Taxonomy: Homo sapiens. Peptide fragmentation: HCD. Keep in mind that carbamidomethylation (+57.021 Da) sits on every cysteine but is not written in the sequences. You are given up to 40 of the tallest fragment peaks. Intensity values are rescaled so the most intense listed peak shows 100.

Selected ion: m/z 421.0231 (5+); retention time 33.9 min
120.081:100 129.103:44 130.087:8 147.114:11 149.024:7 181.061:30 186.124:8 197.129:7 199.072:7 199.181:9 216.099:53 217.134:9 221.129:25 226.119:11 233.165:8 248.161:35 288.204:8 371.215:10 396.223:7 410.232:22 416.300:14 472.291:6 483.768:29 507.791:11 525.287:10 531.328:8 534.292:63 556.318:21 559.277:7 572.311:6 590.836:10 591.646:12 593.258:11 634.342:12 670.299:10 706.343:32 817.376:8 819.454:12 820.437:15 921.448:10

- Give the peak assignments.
  Imm-F: 120.081
y9^2+: 534.292
b2: 216.099
y1-H2O: 129.103
y2: 248.161
y8^2+: 483.768
y7^2+: 410.232
y14-H2O^2+: 820.437
y7: 819.454
y5: 634.342
y15^3+: 591.646
y1: 147.114
y9-H2O^2+: 525.287
y10^2+: 590.836
GK internal: 186.124
y1-NH3: 130.087
b2-NH3: 199.072
b10-H2O^2+: 559.277
b5: 572.311

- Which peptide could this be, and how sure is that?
  - SQIDKSDFITFGKKEETK	almost certain, 99%

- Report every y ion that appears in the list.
  y1, y2, y5, y7, y8, y9, y10 and y15.

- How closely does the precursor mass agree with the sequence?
  The calculated m/z is 421.0221, so the error is +2.5 ppm.